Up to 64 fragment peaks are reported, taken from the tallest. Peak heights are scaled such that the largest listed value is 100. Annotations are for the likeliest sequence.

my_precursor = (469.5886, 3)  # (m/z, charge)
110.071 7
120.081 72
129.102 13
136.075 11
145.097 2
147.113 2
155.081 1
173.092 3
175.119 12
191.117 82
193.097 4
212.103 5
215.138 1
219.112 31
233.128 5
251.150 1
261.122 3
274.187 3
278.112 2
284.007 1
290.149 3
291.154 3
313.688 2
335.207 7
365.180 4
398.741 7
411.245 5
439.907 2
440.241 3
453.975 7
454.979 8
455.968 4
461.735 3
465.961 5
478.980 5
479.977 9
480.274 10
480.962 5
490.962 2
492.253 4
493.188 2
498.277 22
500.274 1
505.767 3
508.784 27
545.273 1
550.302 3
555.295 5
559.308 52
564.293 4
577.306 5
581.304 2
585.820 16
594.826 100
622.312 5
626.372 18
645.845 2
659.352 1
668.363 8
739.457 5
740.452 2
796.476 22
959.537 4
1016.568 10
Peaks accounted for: y11^2+ = 594.826, a2 = 191.117, immonium F = 120.081, y10^2+ = 559.308, b2 = 219.112, y9^2+ = 508.784, y4 = 498.277, y7 = 796.476, y5 = 626.372, y11-H2O^2+ = 585.820, y1 = 175.119, immonium Y = 136.075, y8^2+ = 480.274, y9 = 1016.568, y12^2+ = 668.363, y7^2+ = 398.741, immonium H = 110.071, y3 = 411.245, y6 = 739.457, y8 = 959.537, y2 = 274.187, internal AT = 173.092, b3 = 290.149, y10-H2O^2+ = 550.302, y5^2+ = 313.688, internal AT-CO = 145.097, internal GYG = 278.112, internal AT-H2O = 155.081, y12-H2O^2+ = 659.352, y9-NH3^2+ = 500.274
Rank 1: AFATGYGLKSHVR (99%)
Mods: none
Measured neutral mass: 1405.744 Da
Order taken from the database: none

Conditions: The sample analysed here came from Homo sapiens. The proteins underwent trypsin digestion. These are HCD spectra.